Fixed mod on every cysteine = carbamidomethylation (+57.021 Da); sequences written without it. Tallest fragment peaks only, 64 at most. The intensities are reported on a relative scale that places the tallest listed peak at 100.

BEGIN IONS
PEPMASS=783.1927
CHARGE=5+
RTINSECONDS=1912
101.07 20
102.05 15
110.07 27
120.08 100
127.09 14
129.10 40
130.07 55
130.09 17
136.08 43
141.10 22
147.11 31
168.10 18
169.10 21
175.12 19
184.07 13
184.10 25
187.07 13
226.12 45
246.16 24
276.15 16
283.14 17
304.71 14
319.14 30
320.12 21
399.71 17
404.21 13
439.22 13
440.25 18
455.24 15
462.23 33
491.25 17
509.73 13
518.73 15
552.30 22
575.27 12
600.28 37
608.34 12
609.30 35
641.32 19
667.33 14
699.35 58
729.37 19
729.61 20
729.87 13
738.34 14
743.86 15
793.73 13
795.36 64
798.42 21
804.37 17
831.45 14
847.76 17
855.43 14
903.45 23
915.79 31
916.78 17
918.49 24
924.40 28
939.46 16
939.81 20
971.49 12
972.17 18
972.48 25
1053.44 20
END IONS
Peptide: TPQICVVGSGPAGFYTAQHLLK(succ)HHTHAHVDIYEK, 90%
Modifications: succinylation on K22
Chemical formula: C176H263N49O51S
Calculated mass: 3910.9213 Da
Precursor error: +1.5 ppm
Intensity explained: 46%
Cleavages seen: 15 of 33
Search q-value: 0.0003
From protein: NADPH:adrenodoxin oxidoreductase, mitochondrial (Fdxr, Q61578)
Position in protein: 40-73
Protein's organism: Mus musculus
Stretches of unproven order: T1-I4, S9-P11, G13-F14, Y15-K22, H23-A27, H28-V29
Peak labels:
120.08	imm F
699.35	b6
226.12	int. GPA
136.08	imm Y
129.10	y1-H2O
600.28	b5
147.11	y1
915.79	y22+++
110.07	imm H
903.45	y7
552.30	y4
798.42	b7
101.07	imm Q
440.25	b4
491.25	int. VDIY
283.14	int. GPAG
130.09	y1-NH3
847.76	y20+++
939.46	y23+++
276.15	y2
102.05	imm E
743.86	y12++
667.33	y5
855.43	b8
439.22	y3
Probable co-eluting peptide: AFVHWYVGEGM(ox)EEGEFSEAR [z=3] - y1 175.12, y2 246.16, b4 455.24, y4 462.23, y5 609.30, b5 641.32, y6 738.34, y7 795.36, y8 924.40, y9 1053.44

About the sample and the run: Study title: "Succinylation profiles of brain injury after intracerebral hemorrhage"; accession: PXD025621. The specimen is from Mus musculus. Digestion protease: trypsin. Spectra were acquired by HCD fragmentation; the instrument was Q Exactive HF.